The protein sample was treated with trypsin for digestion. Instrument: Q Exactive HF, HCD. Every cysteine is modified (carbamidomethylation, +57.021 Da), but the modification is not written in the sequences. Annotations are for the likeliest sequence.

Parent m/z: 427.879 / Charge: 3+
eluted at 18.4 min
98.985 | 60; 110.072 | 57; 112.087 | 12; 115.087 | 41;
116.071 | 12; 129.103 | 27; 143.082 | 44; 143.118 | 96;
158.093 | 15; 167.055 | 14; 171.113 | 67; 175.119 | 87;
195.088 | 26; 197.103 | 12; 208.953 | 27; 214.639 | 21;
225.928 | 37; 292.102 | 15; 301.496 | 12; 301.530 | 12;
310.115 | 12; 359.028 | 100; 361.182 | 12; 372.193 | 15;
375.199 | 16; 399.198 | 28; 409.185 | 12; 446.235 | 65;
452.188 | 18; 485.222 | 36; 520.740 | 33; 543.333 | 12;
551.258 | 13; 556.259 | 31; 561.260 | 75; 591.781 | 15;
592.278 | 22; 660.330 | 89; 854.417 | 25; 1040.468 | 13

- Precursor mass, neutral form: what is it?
  Using (m/z − 1.00728) × 3, the mass is 1280.615 Da.

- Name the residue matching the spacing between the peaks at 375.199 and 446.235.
  That is a gap of 71.036, so it matches alanine (A) (residue mass 71.037).

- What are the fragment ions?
  * 143.118 = a2
* 660.330 = y6
* 175.119 = y1
* 561.260 = y5
* 171.113 = b2
* 446.235 = y4
* 110.072 = imm(H)
* 143.082 = AA internal
* 115.087 = AA-CO internal
* 485.222 = y9^2
* 520.740 = y10^2
* 556.259 = y11^2
* 399.198 = y7^2
* 195.088 = GH internal
* 854.417 = y8
* 375.199 = y3
* 591.781 = y12^2
* 158.093 = y1-NH3
* 1040.468 = y10
* 361.182 = b8^2
* 409.185 = DGHV internal
* 112.087 = imm(R-NH3)
* 310.115 = DGH internal

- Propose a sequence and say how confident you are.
  VAAADGHVDAAER (firm, 99%)

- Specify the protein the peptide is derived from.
  TerB family tellurite resistance protein (OGH68_34355, A0ABY6IIB9), residues 78 to 90.

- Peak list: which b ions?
  b2 and b8.